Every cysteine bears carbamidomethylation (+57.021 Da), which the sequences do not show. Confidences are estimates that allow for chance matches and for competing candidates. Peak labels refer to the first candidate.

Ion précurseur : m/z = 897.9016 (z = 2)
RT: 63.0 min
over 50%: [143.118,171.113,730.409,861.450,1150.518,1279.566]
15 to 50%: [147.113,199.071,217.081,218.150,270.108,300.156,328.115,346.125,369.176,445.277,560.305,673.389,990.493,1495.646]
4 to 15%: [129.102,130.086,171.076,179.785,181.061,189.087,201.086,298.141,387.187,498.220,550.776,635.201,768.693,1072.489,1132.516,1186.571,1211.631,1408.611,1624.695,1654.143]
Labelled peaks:
- y1, 147.113
- y2, 218.150
- y4, 445.277
- y5, 560.305
- y6, 673.389
- y7, 730.409
- y8, 861.450
- y9, 990.493
- y10, 1150.518
- y11, 1279.566
- y12, 1408.611
- y13, 1495.646
- y14, 1624.695
- b2, 171.113
- b3, 300.156
- b4, 387.187
- y1-H2O, 129.102
- y1-NH3, 130.086
- y10-H2O, 1132.516
- b4-H2O, 369.176
- b5-H2O, 498.220
- a2, 143.118
- int. ES-CO, 189.087
- int. ES-H2O, 199.071
- int. AE, 201.086
- int. ES, 217.081
- int. ESE-H2O, 328.115
- int. ESE, 346.125
Possible peptides:
- VAESEECEMGIDNLAK: confident
Modified residues: only the fixed ones | Elemental formula: C72H119N19O30S2 | Share of listed intensity explained: 85% | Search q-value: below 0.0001 | From protein: Rac GTPase-activating protein 1-like (LOC113498709, A0A7E5W1X3) | Protein positions: 520-535

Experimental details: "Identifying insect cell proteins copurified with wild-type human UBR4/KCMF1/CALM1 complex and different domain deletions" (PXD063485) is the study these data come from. The biological source of the sample is Trichoplusia ni. Sample details: strain: High Five cells; material: purified recombinant human UBR4/KCMF1/CALM1 complex with copurified insect proteins; extract: HisTrap affinity and size-exclusion purification. Enzyme: trypsin. Run on Orbitrap Exploris 480, fragmented with HCD.